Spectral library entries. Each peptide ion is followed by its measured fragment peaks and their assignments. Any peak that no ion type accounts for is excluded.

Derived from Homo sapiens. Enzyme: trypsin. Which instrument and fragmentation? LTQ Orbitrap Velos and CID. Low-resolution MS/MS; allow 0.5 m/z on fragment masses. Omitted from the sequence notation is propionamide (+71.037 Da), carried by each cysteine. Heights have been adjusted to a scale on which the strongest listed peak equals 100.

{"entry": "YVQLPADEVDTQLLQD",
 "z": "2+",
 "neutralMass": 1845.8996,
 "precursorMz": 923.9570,
 "mz_values": [375.24, 391.42, 488.47, 504.31, 832.67, 888.60, 1015.70, 1016.77, 1231.74, 1325.83, 1343.82, 1344.66, 1359.86, 1472.93],
 "intensity_values": [54, 48, 27, 37, 43, 23, 58, 32, 27, 29, 100, 36, 53, 52],
 "ann": ["y3", "b3", "y4", "b4", "y7", "a8", "b9", "b9 iso1", "b11", "y12-H2O", "y12", "y12 iso1", "b12", "b13"]}
Conf.: 99%